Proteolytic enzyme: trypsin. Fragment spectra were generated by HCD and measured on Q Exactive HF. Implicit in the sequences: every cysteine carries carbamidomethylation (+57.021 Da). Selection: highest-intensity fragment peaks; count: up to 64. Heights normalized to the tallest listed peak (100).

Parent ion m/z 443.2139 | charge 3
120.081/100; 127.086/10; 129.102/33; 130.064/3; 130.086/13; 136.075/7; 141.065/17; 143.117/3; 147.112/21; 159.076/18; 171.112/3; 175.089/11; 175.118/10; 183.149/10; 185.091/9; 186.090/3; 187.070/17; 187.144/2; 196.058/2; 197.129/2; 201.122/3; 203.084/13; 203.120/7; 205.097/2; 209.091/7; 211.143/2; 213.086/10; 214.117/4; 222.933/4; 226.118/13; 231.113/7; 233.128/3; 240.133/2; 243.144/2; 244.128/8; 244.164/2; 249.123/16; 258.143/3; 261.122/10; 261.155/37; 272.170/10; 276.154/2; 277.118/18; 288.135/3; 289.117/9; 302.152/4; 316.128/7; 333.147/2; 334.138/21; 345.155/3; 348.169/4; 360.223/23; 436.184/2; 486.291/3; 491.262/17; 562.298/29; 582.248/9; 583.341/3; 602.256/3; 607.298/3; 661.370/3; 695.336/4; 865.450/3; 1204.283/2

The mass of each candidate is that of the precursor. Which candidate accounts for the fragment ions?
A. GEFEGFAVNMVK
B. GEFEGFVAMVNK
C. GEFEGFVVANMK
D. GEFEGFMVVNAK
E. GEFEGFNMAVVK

B

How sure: near certain, 99%
Peak annotations:
| m/z | ion |
|---|---|
| 120.081 | immonium F |
| 129.102 | y1-H2O |
| 130.086 | y1-NH3 |
| 143.117 | int VA-CO |
| 147.112 | y1 |
| 159.076 | a2 |
| 171.112 | int VA |
| 175.089 | int AM-CO |
| 187.070 | b2 |
| 203.084 | int AM |
| 203.120 | int MV-CO |
| 205.097 | int GF |
| 214.117 | int VN |
| 231.113 | int MV |
| 243.144 | y2-H2O |
| 244.128 | y2-NH3 |
| 249.123 | int EF-CO |
| 261.155 | y2 |
| 277.118 | int EF |
| 302.152 | int VAM |
| 316.128 | b3-H2O |
| 334.138 | b3 |
| 345.155 | int MVN |
| 360.223 | y3 |
| 491.262 | y4 |
| 562.298 | y5 |
| 661.370 | y6 |
| 865.450 | y8 |